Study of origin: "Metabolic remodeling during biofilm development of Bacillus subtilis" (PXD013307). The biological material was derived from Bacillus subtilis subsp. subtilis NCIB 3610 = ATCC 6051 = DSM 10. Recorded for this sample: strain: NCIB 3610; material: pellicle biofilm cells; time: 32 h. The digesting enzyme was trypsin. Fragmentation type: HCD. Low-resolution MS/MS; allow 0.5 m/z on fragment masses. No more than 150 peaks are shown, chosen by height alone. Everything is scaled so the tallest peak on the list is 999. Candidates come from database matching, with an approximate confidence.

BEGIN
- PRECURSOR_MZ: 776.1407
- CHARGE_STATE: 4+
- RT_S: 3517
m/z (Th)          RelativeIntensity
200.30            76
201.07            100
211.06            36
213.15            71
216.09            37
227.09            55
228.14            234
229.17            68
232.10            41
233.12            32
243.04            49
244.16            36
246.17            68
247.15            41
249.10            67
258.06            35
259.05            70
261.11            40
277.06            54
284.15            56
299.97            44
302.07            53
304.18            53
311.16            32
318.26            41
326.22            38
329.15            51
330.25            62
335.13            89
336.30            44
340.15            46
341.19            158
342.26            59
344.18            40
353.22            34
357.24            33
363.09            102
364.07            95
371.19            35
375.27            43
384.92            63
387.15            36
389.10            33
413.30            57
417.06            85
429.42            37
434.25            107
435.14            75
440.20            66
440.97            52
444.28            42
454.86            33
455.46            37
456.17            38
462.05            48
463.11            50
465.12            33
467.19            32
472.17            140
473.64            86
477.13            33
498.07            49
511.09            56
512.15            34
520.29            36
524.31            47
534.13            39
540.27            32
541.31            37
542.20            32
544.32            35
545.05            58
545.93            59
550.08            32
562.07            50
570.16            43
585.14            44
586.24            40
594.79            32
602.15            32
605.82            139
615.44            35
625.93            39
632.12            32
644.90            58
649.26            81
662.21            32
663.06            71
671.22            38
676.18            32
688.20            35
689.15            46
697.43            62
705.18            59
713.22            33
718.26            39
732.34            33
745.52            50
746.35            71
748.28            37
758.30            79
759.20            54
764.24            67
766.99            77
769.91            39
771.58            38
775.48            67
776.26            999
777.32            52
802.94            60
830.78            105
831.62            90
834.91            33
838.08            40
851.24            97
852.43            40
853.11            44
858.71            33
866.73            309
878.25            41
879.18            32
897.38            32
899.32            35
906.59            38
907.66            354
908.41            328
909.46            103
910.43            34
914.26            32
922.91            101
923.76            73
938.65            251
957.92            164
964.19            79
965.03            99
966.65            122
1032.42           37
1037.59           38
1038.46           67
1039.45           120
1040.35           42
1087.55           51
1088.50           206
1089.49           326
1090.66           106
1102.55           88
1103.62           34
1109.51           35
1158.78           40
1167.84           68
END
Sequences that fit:
  IRAATIAAEDILHDIGAISMTSSDSQAMGR (very strong, 99%)
Error: +1.8 ppm | Matched intensity: 15% | Backbone bonds with an ion: 12 of 29 | Stretches of unproven order: I1-A3, A4-A7, A8-A17, I18-S19, S25-Q26, G29-R30
Ions assigned: 866.73 [b17^2]; 938.65 [y9]; 341.19 [b3]; 966.65 [b19^2]; 1039.45 [y10]; 434.25 [y4]; 363.09 [y3]; 851.24 [y8]; 649.26 [y6]; 764.24 [y7]; 697.43 [b7]; 1040.35 [y10 13C]; 232.10 [y2]; 852.43 [y8 13C]